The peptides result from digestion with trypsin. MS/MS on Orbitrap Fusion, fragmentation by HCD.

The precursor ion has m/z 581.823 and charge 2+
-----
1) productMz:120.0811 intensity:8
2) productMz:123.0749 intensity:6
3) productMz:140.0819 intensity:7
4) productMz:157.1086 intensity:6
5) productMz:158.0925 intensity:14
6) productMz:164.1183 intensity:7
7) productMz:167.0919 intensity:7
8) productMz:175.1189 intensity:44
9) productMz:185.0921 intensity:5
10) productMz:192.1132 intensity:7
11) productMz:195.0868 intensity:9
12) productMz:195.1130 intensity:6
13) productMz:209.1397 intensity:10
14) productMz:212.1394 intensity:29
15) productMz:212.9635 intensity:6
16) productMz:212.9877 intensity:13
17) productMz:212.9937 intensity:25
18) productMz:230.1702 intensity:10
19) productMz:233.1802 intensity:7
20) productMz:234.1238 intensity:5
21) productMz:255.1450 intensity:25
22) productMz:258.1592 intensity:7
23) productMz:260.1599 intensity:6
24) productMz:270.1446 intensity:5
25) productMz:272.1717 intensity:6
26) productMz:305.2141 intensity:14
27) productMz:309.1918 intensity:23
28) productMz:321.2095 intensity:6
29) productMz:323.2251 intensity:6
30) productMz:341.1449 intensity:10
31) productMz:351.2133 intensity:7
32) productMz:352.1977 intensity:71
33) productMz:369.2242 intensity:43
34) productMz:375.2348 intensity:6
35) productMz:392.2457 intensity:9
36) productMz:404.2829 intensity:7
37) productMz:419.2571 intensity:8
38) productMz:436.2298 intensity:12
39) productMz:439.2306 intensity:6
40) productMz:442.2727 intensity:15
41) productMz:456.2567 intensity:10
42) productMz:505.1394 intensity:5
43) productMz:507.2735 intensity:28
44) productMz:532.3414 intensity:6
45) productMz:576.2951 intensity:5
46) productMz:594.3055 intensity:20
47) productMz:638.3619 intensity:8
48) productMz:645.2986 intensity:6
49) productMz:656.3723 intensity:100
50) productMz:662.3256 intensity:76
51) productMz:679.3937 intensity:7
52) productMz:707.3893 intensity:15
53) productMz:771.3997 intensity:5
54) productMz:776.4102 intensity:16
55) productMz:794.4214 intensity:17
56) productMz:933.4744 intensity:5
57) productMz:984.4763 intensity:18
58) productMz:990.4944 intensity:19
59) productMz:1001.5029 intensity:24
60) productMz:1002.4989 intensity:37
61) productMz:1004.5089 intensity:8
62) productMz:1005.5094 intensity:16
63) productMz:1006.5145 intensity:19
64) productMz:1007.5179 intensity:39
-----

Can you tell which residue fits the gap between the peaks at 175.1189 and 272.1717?
A difference of 97.0528 is observed; it matches proline (P), residue mass 97.0528.

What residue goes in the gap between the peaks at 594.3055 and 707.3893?
Here the gap is 113.0838, a match for leucine or isoleucine (L/I) with its residue mass of 113.0841.

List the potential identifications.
{"[+304.2071]-SDSLSPPR": 0.99}

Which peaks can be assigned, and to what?
656.3723 [y6]; 352.1977 [y3-NH3]; 175.1189 [y1]; 369.2242 [y3]; 507.2735 [b2]; 255.1450 [y2-NH3]; 594.3055 [b3]; 794.4214 [b5]; 776.4102 [b5-H2O]; 707.3893 [b4]; 305.2141 [cleaved tag]; 158.0925 [y1-NH3]; 456.2567 [y4]; 392.2457 [b1]; 638.3619 [y6-H2O]; 679.3937 [a4]; 351.2133 [y3-H2O]; 272.1717 [y2]; 439.2306 [y4-NH3]; 157.1086 [y1-H2O]; 195.1130 [internal PP]; 771.3997 [y7]; 576.2951 [b3-H2O]; 185.0921 [internal SP]

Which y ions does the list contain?
y1, y2, y3, y4, y6 and y7.